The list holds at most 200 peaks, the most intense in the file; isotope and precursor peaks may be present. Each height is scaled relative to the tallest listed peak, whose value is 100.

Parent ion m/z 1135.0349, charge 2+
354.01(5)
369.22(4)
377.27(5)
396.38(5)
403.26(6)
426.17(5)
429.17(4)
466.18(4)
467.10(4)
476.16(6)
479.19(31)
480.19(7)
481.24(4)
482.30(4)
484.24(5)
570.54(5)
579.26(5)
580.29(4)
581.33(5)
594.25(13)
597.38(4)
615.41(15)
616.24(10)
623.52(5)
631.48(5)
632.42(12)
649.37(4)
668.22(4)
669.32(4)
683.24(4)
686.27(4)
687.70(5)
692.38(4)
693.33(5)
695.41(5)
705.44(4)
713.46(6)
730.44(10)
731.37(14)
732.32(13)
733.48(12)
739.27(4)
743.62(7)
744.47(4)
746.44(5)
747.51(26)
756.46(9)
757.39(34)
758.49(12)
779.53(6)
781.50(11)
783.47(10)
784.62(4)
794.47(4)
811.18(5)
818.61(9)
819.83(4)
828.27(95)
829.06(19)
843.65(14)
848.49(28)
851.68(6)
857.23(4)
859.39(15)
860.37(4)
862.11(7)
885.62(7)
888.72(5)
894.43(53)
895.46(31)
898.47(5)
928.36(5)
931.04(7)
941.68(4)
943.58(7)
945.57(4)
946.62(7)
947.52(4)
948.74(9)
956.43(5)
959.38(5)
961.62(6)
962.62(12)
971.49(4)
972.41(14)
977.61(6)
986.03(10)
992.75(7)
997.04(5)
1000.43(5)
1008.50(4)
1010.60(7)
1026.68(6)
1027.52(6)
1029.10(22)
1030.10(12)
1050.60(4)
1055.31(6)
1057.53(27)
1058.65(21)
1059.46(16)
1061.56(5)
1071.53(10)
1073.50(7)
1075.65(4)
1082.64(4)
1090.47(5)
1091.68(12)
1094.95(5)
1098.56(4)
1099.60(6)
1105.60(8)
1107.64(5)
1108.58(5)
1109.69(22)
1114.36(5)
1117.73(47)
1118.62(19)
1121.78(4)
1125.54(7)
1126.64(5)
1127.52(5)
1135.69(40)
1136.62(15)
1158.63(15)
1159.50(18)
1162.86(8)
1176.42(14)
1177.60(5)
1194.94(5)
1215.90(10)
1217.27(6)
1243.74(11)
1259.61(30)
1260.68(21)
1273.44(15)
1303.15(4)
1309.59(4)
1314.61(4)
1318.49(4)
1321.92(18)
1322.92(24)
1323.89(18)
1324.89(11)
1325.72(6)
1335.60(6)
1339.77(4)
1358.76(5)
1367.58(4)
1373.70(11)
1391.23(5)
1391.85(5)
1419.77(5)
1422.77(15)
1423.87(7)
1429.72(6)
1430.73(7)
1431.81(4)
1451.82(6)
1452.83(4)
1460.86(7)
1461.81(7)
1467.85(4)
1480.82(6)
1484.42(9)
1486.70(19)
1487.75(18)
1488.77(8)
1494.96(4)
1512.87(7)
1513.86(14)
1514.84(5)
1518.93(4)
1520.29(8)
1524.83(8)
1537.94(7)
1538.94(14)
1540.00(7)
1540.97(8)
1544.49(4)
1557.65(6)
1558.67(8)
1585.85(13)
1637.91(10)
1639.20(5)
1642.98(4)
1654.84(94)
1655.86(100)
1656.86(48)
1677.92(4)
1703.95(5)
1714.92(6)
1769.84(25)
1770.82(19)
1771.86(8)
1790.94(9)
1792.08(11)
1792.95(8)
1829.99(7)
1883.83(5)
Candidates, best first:
- LVSSIDPAGGLTTYHYDSC(cam)GR: 0.99
Modifications: carbamidomethylation on C19
Theoretical neutral mass: 2268.0481 Da
Precursor error: +3.2 ppm
Matched intensity: 36%
Backbone bonds with an ion: 12 of 20
Measured neutral mass: 2268.055 Da
Marked peaks:
b4-H2O	369.22
y4	479.19
y4 isotope	480.19
y5	594.25
b6-H2O	597.38
b6	615.41
y6	757.39
y6 isotope	758.49
b8	783.47
b8 isotope	784.62
y15++	828.27
y7	894.43
y7 isotope	895.46
b11	1010.60
y19++	1029.10
y8	1057.53
y8 isotope	1058.65
y9	1158.63
y10	1259.61
y10 isotope	1260.68
y12	1429.72
y13	1486.70
y13 isotope	1487.75
b15	1512.87
y15	1654.84
y15 isotope	1655.86
y16	1769.84
y16 isotope	1770.82
b17	1790.94
b17 isotope	1792.08

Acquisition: Origin (species): Cutibacterium granulosum DSM 20700. Proteins were digested with trypsin. MS2 spectra: CID, acquired on Orbitrap Fusion Lumos. Fragment masses are of low resolution, good to about 0.5 m/z.